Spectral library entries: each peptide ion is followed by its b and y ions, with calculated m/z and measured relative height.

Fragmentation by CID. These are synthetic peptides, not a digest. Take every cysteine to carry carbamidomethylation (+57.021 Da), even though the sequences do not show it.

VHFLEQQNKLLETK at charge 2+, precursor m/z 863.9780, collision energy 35
248.160 4 y2
377.203 13 y3
384.203 36 b3
441.727 1 b7++
487.287 2 y8++
490.287 21 y4
497.287 9 b4
551.317 2 y9++
562.796 7 b9++
603.371 15 y5
615.838 2 y10++
619.338 14 b10++
626.330 26 b5
731.466 13 y6
740.401 23 b12++
745.914 100 y12++
754.388 18 b6
790.925 21 b13++
814.444 23 y13++
845.509 23 y7
882.447 10 b7
973.568 10 y8
996.490 18 b8
1101.626 20 y9
1124.585 20 b9
1230.669 27 y10
1237.669 20 b10
1343.753 18 y11
1350.753 46 b11
1479.795 42 b12
1490.821 21 y12
1580.843 1 b13

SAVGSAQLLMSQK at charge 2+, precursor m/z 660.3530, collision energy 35
258.145 10 b3
275.171 5 y2
315.166 4 b4
360.210 1 y6++
362.203 79 y3
402.198 6 b5
424.239 1 y7++
473.235 9 b6
493.244 91 y4
503.273 3 y9++
581.318 100 y11++
601.294 12 b7
606.328 36 y5
714.378 17 b8
719.412 25 y6
827.462 47 b9
847.471 33 y7
918.508 28 y8
958.503 62 b10
1005.540 17 y9
1045.535 11 b11
1062.561 59 y10
1161.630 4 y11
1173.593 9 b12
1232.667 1 y12

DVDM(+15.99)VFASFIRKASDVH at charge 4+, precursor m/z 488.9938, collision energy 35
156.077 11 y1
215.103 71 b2
219.450 3 y6+++
229.106 2 y4++
255.145 36 y2
309.179 1 y8+++
330.130 9 b3
358.201 6 y9+++
370.172 2 y3
387.212 15 y10+++
406.722 6 y7++
410.891 40 y11+++
457.204 9 y4
459.914 100 y12+++
475.911 16 b12+++
477.165 13 b4
528.241 10 y5
536.799 15 y9++
566.943 50 b15+++
576.233 19 b5
613.314 17 y16+++
615.833 34 y11++
649.316 1 b11++
656.336 7 y6
689.367 34 y12++
713.363 1 b12++
723.302 5 b6
738.902 30 y13++
792.398 10 b14++
794.339 3 b7
812.419 2 y14++
812.437 2 y7
881.371 1 b8
1028.439 1 b9
1141.523 1 b10
1159.622 1 y10

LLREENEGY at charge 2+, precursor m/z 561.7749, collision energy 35
182.081 33 y1
227.175 8 b2
239.103 49 y2
256.663 1 b4++
321.184 3 b5++
368.145 6 y3
378.206 3 b6++
383.277 25 b3
442.727 20 b7++
448.691 5 y7++
471.238 78 b8++
482.188 14 y4
505.233 2 y8++
512.319 8 b4
611.231 2 y5
641.362 31 b5
740.273 9 y6
755.405 37 b6
884.447 100 b7
896.374 31 y7
941.469 71 b8
1009.458 3 y8

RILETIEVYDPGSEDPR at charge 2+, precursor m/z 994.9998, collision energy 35
383.277 1 b3
387.199 1 y3
512.319 1 b4
516.241 1 y4
518.223 1 y9++
559.316 1 b9++
603.273 1 y5
613.367 1 b5
616.830 1 b10++
632.278 1 y11++
660.295 1 y6
665.356 1 b11++
688.820 1 y12++
726.451 1 b6
739.344 1 y13++
757.348 70 y7
803.865 1 y14++
855.493 2 b7
859.418 1 b15++
860.407 1 y15++
872.374 1 y8
954.562 3 b8
1035.438 1 y9
1117.625 1 b9
1134.506 2 y10
1232.652 100 b10
1263.549 1 y11
1329.705 1 b11
1376.633 1 y12
1386.726 1 b12
1477.681 1 y13
1602.801 1 b14
1606.723 1 y14
1717.828 53 b15
1719.807 3 y15
1814.881 1 b16
1832.891 1 y16

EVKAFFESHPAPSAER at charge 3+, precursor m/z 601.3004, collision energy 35
175.119 3 y1
179.110 1 b3++
229.118 1 b2
280.145 5 y5++
288.163 1 b5++
304.162 3 y2
357.213 1 b3
364.190 22 y7++
375.199 1 y3
426.219 1 b7++
428.250 3 b4
432.720 7 y8++
462.231 2 y4
476.236 61 y9++
538.264 11 b9++
540.757 6 y10++
559.283 64 y5
614.291 33 y11++
622.309 3 b11++
630.321 7 y6
687.826 87 y12++
714.351 3 b13++
722.387 1 b6
723.344 67 y13++
727.373 100 y7
749.870 2 b14++
787.392 23 y14++
814.391 8 b15++
836.926 1 y15++
851.430 4 b7
864.432 1 y8
938.462 1 b8
951.464 1 y9
1075.521 2 b9
1080.507 1 y10
1172.573 1 b10
1227.575 1 y11
1243.611 1 b11
1498.733 1 b14